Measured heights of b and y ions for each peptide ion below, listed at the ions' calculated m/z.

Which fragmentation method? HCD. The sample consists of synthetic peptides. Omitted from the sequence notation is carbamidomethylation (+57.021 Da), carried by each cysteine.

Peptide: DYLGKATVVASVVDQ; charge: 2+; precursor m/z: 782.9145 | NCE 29
147.076 562 y1
262.103 999 y2
279.098 192 b2
361.172 385 y3
392.182 73 b3
424.729 23 b8²⁺
449.203 27 b4
460.240 78 y4
474.263 153 b9²⁺
509.782 132 b10²⁺
547.272 84 y5
553.298 107 b11²⁺
577.298 46 b5
602.832 21 b12²⁺
618.309 95 y6
643.869 11 y13²⁺
648.335 100 b6
717.378 82 y7
749.383 99 b7
816.446 13 y8
848.451 284 b8
917.494 13 y9
947.520 218 b9
988.531 22 y10
1018.557 162 b10
1105.589 163 b11
1173.647 50 y12
1204.657 135 b12
1286.731 29 y13
1303.726 107 b13
1418.753 53 b14

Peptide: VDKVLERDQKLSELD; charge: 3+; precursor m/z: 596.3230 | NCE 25
134.045 344 y1
215.103 275 b2
247.129 281 y2
343.198 150 b3
376.171 21 y3
420.751 46 b7²⁺
442.266 249 b4
463.203 49 y4
478.264 128 b8²⁺
542.293 51 b9²⁺
555.350 36 b5
606.341 63 b10²⁺
616.810 189 y10²⁺
662.883 129 b11²⁺
673.352 744 y11²⁺
706.399 103 b12²⁺
722.886 999 y12²⁺
770.920 420 b13²⁺
786.933 669 y13²⁺
827.462 391 b14²⁺
832.441 64 y7
844.447 475 y14²⁺

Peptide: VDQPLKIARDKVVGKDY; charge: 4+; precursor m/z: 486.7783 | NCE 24
182.081 335 y1
215.103 111 b2
291.150 12 y5²⁺
297.108 24 y2
340.684 26 y6²⁺
343.161 33 b3
379.552 10 b10³⁺
421.907 10 y11³⁺
422.251 25 b11³⁺
433.261 31 b8²⁺
455.273 33 b12³⁺
464.605 24 y12³⁺
488.296 16 b13³⁺
511.311 9 b9²⁺
534.651 400 y14³⁺
550.002 22 b15³⁺
568.825 13 b10²⁺
575.814 13 y10²⁺
577.337 144 y15³⁺
581.293 58 y5
588.344 169 b16³⁺
615.679 999 y16³⁺
632.356 38 y11²⁺
632.872 73 b11²⁺
680.361 30 y6
682.406 16 b12²⁺
696.404 26 y12²⁺
801.472 72 y14²⁺

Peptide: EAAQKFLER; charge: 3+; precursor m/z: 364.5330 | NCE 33
175.119 727 y1
201.087 14 b2
209.126 16 y3²⁺
282.661 8 y4²⁺
304.162 452 y2
346.708 87 y5²⁺
410.737 14 y6²⁺
417.246 641 y3
446.256 61 y7²⁺
481.775 17 y8²⁺
564.314 999 y4
692.409 363 y5
820.468 27 y6

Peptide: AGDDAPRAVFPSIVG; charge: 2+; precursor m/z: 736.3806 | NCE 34
129.066 34 b2
175.108 440 y2
244.093 68 b3
288.192 39 y3
359.120 84 b4
375.224 7 y4
377.678 58 b8²⁺
427.212 102 b9²⁺
430.157 80 b5
472.277 123 y5
473.279 14 y9²⁺
500.746 116 b10²⁺
549.272 90 b11²⁺
592.788 80 b12²⁺
619.345 30 y6
649.330 27 b13²⁺
683.311 53 b7
754.348 82 b8
853.416 485 b9
1000.485 999 b10
1042.604 83 y10
1184.569 571 b12
1297.654 306 b13

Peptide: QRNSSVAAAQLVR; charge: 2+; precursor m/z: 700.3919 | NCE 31
285.167 439 b2
407.712 228 b8²⁺
443.230 256 b9²⁺
507.260 218 b10²⁺
657.404 474 y6
672.342 172 b6
728.441 777 y7
814.417 188 b8
827.510 167 y8
885.454 180 b9
914.542 191 y9
1001.574 476 y10
1013.512 511 b10
1115.617 999 y11
1225.665 685 b12

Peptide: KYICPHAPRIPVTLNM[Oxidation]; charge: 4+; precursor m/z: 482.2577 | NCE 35
166.053 999 y1
280.096 94 y2
292.166 55 b2
375.199 45 b9³⁺
400.200 281 b6²⁺
405.250 62 b3
412.894 91 b10³⁺
435.718 144 b7²⁺
445.245 197 b11³⁺
478.268 337 b12³⁺
511.950 540 b13³⁺
549.645 41 b14³⁺
562.295 59 b9²⁺
565.280 82 b4
618.837 103 b10²⁺
667.364 49 b11²⁺
681.372 48 y12²⁺
716.898 373 b12²⁺
767.422 617 b13²⁺
799.392 23 b6
817.929 100 y14²⁺
823.964 84 b14²⁺
870.429 31 b7

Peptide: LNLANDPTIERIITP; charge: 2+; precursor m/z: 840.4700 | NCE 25
116.071 282 y1
217.118 999 y2
228.134 640 b2
330.202 34 y3
341.218 519 b3
412.255 271 b4
443.286 10 y4
520.311 21 y9²⁺
526.298 121 b5
599.388 107 y5
619.330 256 b11²⁺
641.325 389 b6
670.364 24 y12²⁺
675.872 564 b12²⁺
726.906 189 y13²⁺
728.430 198 y6
732.414 365 b13²⁺
782.938 747 b14²⁺
783.928 14 y14²⁺
839.426 22 b8
841.514 39 y7
942.562 42 y8
952.510 44 b9
1039.615 803 y9
1081.552 29 b10
1154.642 224 y10
1237.654 63 b11
1268.684 308 y11
1339.722 203 y12
1350.738 116 b12
1452.806 42 y13
1463.822 418 b13
1564.869 73 b14

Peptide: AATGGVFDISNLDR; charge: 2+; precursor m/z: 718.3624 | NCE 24
143.081 68 b2
175.119 124 y1
244.129 85 b3
290.146 65 y2
358.172 93 b5
457.241 169 b6
490.246 66 y8²⁺
517.273 110 y4
604.305 382 y5
604.309 382 b7
647.325 259 y12²⁺
682.844 74 y13²⁺
717.389 256 y6
832.416 471 y7
832.420 471 b9
979.484 999 y8
1135.574 239 y10
1192.596 214 y11
1293.643 92 y12

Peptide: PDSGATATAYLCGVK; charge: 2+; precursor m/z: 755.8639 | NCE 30
147.113 340 y1
213.087 999 b2
300.119 579 b3
303.203 190 y3
357.140 228 b4
428.178 503 b5
463.233 477 y4
529.225 174 b6
576.317 280 y5
600.262 142 b7
739.381 416 y6
772.347 68 b9
810.418 469 y7
911.466 834 y8
935.411 76 b10
982.503 765 y9
1083.550 862 y10
1154.587 205 y11
1211.609 282 y12
1298.641 487 y13
1413.668 336 y14